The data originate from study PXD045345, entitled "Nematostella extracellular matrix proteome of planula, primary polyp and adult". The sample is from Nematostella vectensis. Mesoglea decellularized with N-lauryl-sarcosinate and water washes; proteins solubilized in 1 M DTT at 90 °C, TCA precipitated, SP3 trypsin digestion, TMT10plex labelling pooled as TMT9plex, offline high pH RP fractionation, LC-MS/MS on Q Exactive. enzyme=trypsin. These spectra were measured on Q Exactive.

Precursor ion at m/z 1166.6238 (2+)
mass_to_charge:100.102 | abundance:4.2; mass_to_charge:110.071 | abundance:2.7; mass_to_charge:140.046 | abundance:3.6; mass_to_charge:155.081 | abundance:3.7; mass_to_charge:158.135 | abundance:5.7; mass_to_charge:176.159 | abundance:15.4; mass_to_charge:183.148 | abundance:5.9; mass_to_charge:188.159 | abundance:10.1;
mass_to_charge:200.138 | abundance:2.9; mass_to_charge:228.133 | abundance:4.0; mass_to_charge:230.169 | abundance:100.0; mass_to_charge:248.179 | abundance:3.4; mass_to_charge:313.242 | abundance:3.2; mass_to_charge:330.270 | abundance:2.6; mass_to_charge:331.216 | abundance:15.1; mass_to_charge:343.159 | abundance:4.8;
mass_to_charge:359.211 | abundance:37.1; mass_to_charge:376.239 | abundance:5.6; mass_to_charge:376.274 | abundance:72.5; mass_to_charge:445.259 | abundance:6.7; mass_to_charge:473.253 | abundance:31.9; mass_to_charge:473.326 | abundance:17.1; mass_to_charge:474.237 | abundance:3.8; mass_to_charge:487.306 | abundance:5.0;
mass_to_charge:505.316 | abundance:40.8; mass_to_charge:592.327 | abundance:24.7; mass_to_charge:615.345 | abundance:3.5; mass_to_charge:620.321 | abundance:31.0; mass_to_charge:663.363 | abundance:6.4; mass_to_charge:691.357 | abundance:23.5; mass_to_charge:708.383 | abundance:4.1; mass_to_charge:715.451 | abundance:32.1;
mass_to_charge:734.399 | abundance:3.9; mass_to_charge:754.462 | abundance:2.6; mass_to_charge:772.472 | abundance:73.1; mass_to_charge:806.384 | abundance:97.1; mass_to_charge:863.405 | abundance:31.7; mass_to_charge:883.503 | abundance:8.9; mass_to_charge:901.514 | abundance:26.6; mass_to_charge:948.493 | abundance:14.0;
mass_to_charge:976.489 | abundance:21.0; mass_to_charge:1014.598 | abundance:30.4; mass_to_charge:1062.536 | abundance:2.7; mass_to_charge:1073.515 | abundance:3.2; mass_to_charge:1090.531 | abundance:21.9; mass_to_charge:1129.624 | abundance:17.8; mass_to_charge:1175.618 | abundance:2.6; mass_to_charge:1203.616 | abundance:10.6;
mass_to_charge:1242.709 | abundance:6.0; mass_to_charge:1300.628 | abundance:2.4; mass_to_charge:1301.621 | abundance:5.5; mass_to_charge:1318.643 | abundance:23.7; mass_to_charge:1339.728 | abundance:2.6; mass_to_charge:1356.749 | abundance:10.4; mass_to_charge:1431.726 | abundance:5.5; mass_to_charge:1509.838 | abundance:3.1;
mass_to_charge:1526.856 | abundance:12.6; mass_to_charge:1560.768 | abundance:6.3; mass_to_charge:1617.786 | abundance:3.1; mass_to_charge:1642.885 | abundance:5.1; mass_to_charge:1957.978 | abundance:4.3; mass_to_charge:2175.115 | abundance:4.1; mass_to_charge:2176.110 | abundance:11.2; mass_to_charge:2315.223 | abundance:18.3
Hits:
1. (+229.16)-ENFADGINIDIEGPIEK(+229.16): 0.99
Modifications: a TMT 6/10/11-plex tag on the N-terminus and a TMT 6/10/11-plex tag on K17; Formula: C98[13C]8H168N22[15N]2O34; Calculated monoisotopic mass: 2331.2364 Da; Mass error: -1.4 ppm; Bonds covered: 15 of 16; Neutral mass: 2331.233 Da
Peak labels: int(GP) 155.081, int(IN-CO) 200.138, int(IN) 228.133, tag ion 230.169, a1 331.216, int(NID) 343.159, b1 359.211, y1 376.274, a2 445.259, b2 473.253, y2-H2O 487.306, y2 505.316, a3 592.327, b3 620.321, a4 663.363, b4 691.357, y4 715.451, y5-H2O 754.462, y5 772.472, b5 806.384, b6 863.405, y6-H2O 883.503, y6 901.514, a7 948.493, b7 976.489, y7 1014.598, a8 1062.536, b8 1090.531, y8 1129.624, a9 1175.618, b9 1203.616, y9 1242.709, b10-H2O 1300.628, b10-NH3 1301.621, b10 1318.643, y10-NH3 1339.728, y10 1356.749, b11 1431.726, y12-NH3 1509.838, y12 1526.856, b12 1560.768, b13 1617.786